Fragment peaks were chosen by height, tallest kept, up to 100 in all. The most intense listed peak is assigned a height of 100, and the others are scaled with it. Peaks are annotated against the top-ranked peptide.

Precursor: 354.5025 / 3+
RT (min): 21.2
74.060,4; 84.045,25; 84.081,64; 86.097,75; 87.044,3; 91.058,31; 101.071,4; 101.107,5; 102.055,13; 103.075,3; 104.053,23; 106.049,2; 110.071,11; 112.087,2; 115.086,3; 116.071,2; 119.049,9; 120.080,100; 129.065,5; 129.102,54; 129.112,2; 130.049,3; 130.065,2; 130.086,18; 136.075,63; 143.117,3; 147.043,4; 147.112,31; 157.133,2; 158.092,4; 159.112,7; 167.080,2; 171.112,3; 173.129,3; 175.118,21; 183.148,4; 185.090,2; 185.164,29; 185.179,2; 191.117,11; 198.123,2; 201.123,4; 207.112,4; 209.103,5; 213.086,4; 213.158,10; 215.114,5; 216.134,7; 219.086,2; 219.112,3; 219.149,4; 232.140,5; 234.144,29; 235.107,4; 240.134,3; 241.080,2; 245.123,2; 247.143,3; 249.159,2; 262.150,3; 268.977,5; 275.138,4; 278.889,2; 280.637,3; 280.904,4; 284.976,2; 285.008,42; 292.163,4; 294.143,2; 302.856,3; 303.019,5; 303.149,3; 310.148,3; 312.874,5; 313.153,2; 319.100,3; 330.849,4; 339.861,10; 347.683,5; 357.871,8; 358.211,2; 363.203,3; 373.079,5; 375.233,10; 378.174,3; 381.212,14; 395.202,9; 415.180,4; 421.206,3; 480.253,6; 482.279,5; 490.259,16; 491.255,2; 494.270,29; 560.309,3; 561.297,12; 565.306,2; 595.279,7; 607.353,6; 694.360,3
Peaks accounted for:
| m/z | ion |
|---|---|
| 74.060 | y1++ |
| 84.045 | E-H2O immonium |
| 84.081 | K-NH3 immonium |
| 101.107 | K immonium |
| 102.055 | E immonium |
| 104.053 | M immonium |
| 120.080 | F immonium |
| 129.102 | y1-H2O |
| 130.086 | y1-NH3 |
| 136.075 | Y immonium |
| 147.112 | y1 |
| 216.134 | y2-H2O |
| 234.144 | y2 |
| 275.138 | b2-NH3 |
| 292.163 | b2 |
| 363.203 | y3-H2O |
| 381.212 | y3 |
| 421.206 | b3 |
Candidate: YKEEMFSK - very likely
Chemical formula: C48H72N10O15S
Intensity explained: 45%
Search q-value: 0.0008
Protein's organism: Nitrospira moscoviensis
Neutral mass: 1060.486 Da
Order taken from the database: Y1-K2, E4-M5

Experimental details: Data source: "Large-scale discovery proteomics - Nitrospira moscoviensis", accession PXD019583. The sample was taken from Nitrospira moscoviensis. Experimental condition: run type: fraction series; strain: M-1; genome: NZ_CP011801.1; material: cells; medium: NOB mineral salts medium with nitrite; setting: membrane bioreactor, steady state; extract: soluble protein fraction, high pH reversed-phase fractionated; fraction: high pH fraction 3. Proteins were proteolysed with trypsin. MS used: Q Exactive.